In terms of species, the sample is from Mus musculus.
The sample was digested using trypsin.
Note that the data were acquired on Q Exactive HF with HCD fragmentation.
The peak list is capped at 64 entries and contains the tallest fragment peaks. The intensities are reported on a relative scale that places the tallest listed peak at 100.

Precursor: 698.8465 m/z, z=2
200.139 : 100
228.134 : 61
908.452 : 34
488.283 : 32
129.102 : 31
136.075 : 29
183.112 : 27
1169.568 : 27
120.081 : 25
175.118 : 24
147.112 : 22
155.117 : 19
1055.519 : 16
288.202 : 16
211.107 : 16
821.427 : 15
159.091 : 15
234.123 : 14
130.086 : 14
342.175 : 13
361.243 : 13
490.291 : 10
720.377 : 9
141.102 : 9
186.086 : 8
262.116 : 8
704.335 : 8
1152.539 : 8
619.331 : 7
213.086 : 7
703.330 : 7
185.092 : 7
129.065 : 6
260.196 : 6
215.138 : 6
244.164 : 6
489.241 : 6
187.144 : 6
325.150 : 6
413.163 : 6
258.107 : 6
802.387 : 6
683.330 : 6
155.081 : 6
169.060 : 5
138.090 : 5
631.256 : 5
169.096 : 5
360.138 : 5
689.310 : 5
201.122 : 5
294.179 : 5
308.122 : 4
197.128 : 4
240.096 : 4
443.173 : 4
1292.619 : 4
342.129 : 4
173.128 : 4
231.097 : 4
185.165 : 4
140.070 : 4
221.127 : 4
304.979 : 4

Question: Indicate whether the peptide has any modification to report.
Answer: No modification to report.

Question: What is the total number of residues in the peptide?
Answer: 12 residues in total.

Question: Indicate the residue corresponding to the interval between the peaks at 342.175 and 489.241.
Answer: Peak-to-peak difference 147.066; matches phenylalanine (F), residue mass 147.068.

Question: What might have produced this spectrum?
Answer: NLNFSTTEETLK
Match probability: 99%

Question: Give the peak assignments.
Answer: 120.081 = imm. F; 129.102 = y1-H2O; 130.086 = y1-NH3; 147.112 = y1; 187.144 = internal TL-CO; 197.128 = internal TL-H2O; 200.139 = a2; 211.107 = b2-NH3; 213.086 = internal TE-H2O; 215.138 = internal TL; 228.134 = b2; 231.097 = internal TE; 234.123 = internal NF-CO; 260.196 = y2; 262.116 = internal NF; 325.150 = b3-NH3; 342.129 = internal TEE-H2O; 342.175 = b3; 360.138 = internal TEE; 361.243 = y3; 489.241 = b4; 490.291 = y4; 619.331 = y5; 720.377 = y6; 821.427 = y7; 908.452 = y8; 1055.519 = y9; 1152.539 = y10-NH3; 1169.568 = y10

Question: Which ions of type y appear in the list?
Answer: y1, y2, y3, y4, y5, y6, y7, y8, y9 and y10.

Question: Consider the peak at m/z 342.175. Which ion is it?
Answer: m/z 342.175, ion b3, the first 3 residues (NLN), charge 1+.

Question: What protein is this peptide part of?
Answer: Probable RNA-binding protein 19 (Rbm19, Q8R3C6), residues 728 to 739.

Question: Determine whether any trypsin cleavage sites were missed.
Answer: Count: 0.